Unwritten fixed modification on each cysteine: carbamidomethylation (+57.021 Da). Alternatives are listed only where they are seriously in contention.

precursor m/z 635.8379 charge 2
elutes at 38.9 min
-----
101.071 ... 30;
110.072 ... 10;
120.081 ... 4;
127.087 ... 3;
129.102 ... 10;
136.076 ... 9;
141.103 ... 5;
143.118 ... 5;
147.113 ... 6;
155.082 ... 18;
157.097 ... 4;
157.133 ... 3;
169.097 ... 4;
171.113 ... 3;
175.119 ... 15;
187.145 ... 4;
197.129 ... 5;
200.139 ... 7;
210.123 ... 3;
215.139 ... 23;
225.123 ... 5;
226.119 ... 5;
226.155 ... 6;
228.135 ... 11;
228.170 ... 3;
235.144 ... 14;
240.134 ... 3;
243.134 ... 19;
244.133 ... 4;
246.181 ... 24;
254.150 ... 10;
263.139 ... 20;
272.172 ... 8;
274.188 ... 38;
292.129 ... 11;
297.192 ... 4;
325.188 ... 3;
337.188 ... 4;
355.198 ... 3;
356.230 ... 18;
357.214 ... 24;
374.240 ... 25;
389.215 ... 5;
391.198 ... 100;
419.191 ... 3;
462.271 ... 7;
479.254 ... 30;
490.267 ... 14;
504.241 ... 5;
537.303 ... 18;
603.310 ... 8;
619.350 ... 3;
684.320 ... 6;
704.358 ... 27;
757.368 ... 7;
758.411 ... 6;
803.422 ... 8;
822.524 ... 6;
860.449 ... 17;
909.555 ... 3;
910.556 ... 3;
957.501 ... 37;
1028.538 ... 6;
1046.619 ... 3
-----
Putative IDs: {"ELAPGVTVDDVR": 0.99}
Precursor mass error: +3.7 ppm; Explained intensity: 38%; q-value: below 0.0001; Protein: Probable succinyl-CoA:3-ketoacid coenzyme A transferase subunit B (atoA, Q0RL12); Position in protein: 190-201; Taxon: Frankia alni; Neutral mass: 1269.661 Da; Stretches of unproven order: E1-L2
Interpreted peaks: y1+ = 175.119; a2+ = 215.139; b2-H2O+ = 225.123; APG internal = 226.119; b2+ = 243.134; PGV internal = 254.150; y2+ = 274.188; APGV internal = 325.188; PGVT internal = 355.198; GVTV internal = 357.214; y3+ = 389.215; y9++ = 479.254; y4+ = 504.241; y5+ = 603.310; y6+ = 704.358; y7+ = 803.422; y8+ = 860.449; y9+ = 957.501; y10+ = 1028.538

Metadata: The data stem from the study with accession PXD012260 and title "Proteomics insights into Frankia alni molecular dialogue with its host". Biological source: Frankia alni ACN14a. Recorded for this sample: strain: ACN14a. Digest: trypsin. Note that the instrument was Q Exactive.